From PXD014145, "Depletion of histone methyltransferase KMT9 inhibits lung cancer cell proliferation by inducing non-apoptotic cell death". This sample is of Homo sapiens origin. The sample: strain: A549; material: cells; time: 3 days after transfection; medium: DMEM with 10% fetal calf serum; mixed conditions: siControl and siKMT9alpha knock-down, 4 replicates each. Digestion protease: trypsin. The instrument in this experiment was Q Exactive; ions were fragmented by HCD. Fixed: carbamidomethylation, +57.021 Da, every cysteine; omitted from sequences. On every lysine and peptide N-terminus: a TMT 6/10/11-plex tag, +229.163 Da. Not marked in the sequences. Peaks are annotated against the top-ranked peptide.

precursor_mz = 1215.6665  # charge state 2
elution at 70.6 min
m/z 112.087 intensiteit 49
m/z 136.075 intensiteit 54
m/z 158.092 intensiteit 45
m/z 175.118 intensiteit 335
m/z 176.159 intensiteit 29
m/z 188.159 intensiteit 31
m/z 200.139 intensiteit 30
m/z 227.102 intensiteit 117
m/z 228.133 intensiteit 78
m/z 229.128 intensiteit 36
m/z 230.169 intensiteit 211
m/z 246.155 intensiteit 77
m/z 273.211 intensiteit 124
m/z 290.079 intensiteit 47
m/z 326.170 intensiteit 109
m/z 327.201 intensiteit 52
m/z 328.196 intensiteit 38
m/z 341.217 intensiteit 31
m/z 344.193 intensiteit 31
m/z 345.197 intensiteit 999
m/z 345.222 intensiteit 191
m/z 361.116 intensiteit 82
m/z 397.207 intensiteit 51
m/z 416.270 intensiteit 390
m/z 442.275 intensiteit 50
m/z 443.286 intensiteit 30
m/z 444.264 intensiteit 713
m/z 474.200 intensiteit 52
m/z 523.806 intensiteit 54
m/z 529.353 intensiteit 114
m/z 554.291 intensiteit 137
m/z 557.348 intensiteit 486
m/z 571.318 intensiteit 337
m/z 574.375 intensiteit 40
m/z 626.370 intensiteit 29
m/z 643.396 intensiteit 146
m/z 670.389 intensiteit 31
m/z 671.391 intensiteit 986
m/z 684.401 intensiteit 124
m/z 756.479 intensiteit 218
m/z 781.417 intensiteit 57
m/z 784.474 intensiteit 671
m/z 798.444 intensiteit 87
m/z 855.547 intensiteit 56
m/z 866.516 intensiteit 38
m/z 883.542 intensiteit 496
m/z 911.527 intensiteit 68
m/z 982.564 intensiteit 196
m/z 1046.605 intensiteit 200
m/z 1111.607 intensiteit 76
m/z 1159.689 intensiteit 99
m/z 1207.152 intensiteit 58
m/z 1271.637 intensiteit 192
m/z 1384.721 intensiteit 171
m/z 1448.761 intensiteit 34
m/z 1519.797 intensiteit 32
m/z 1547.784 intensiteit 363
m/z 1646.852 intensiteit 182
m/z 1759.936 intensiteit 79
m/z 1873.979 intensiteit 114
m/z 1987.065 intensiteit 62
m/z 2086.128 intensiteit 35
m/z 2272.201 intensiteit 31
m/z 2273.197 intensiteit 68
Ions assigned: 175.118: y1+ +R, 246.155: y2+ +A, 345.222: y3+ +V, 571.318: y5+ +PE, 684.401: y6+ +L, 798.444: y7+ +N, 911.527: y8+ +L, 982.564: y9+ +A, 1111.607: y10+ +E, 1271.637: y11+ +C, 1384.721: y12+ +L, 1547.784: y13+ +Y, 1646.852: y14+ +V, 1759.936: y15+ +L, 1873.979: y16+ +N, 1987.065: y17+ +L, 345.197: b1+ +D, 444.264: b2+ +V, 557.348: b3+ +L, 671.391: b4+ +N, 784.474: b5+ +L, 883.542: b6+ +V, 1046.605: b7+ +Y, 1159.689: b8+ +L, 1448.761: b10+ +CE, 1519.797: b11+ +A, 158.092: y1-NH3+, 229.128: y2-NH3+, 328.196: y3-NH3+, 554.291: y5-NH3+, 781.417: y7-NH3+, 866.516: b6-NH3+, 416.270: a2+, 529.353: a3+, 643.396: a4+, 756.479: a5+, 855.547: a6+, 1207.152: precursor-NH3++, 200.139: internal LN-CO, 227.102: internal PE, 228.133: internal LN, 290.079: internal CE, 326.170: internal PEV, 327.201: internal VLN, 341.217: internal LNL, 361.116: internal CEA, 397.207: internal PEVA, 474.200: internal LCEA, 112.087: immonium R-NH3, 136.075: immonium Y, 230.169: intact tag
Possible identities:
1. DVLNLVYLCEALNLPEVAR [99%]
Modifications: only the fixed ones
Elemental formula: C106[13C]4H181N26[15N]O32S
Calculated mass: 2429.3191 Da
Intensity explained: 94%
Protein match: UDP-glucose 6-dehydrogenase (UGDH, O60701)
Protein positions: 280-298
Protein's organism: Homo sapiens
Neutral mass: 2429.318 Da